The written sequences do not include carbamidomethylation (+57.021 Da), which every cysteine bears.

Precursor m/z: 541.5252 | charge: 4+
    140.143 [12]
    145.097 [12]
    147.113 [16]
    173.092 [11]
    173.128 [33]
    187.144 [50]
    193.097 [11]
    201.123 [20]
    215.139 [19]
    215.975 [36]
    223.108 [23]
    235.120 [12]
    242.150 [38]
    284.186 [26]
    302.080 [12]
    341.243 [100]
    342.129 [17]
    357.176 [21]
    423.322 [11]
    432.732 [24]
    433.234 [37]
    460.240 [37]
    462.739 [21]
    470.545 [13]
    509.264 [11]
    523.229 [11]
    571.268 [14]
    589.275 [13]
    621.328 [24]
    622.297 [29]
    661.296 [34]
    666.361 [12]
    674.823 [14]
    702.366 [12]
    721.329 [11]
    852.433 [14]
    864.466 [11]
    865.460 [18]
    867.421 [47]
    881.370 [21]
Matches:
  ATSTVPHHPHDPALIEPSEK | 0.90
Mods: none | Chemical formula: C95H147N27O31 | Precursor error: -1.8 ppm | Explained intensity: 14% | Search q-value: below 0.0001 | Taxon: Bos taurus
Ion assignments:
147.113	y_1
702.366	y_6
173.092	b_2
460.240	b_5
674.823	b_13^2
852.433	b_16^2
571.268	y_5-H2O
145.097	a_2

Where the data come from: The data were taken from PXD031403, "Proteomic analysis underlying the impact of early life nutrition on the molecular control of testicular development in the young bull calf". Taxonomy: Bos taurus. Experimental condition: material: testes parenchyma. The peptides result from digestion with trypsin. Peptides were fragmented with HCD and the spectra were recorded on Q Exactive.